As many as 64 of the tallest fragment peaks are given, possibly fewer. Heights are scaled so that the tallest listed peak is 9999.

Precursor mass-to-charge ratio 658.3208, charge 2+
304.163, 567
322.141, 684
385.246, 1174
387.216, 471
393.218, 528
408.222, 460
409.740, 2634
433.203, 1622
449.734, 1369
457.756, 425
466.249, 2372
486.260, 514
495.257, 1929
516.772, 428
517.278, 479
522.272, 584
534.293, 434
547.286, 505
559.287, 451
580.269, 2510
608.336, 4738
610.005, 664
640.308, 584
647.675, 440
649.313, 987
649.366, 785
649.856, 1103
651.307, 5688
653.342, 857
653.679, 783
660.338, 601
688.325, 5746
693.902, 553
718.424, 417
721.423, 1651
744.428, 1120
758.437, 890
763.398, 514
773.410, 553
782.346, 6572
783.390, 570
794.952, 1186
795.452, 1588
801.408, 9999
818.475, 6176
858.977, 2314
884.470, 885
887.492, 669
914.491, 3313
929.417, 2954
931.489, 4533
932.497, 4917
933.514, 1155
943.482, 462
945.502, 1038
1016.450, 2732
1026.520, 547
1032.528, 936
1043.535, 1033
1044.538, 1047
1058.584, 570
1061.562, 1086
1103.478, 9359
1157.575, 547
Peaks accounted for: y9 1103.478, y6 782.346, y5 651.307, y7 929.417, y8 1016.450, y4 580.269, y3 433.203, precursor-H2O 2+ 649.313, int. SSF 322.141, y2 304.163, b5 534.293
Possible identities: {"LVSSFMAFEER": "almost certain"}
Formula: C59H90N14O18S | Calculated monoisotopic mass: 1314.6278 Da | Precursor mass error: -0.6 ppm | Explained intensity: 30% | Bonds covered: 8 of 10 | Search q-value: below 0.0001
Likely interfering peptide: KSTAGGGEIIENPILSNFK/3 at m/z 659.02, with y3 408.222, y4 495.257, y5 608.336, b8 688.325, y6 721.423, b9 801.408, y7 818.475, b10 914.491, b11 1043.535, y9 1061.562, b12 1157.575

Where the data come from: The sample was taken from Flavobacterium sp. F52. Conditions of this sample: material: whole cells; medium: minimal A medium with glucose. Digestion: trypsin. Instrument | Orbitrap Fusion.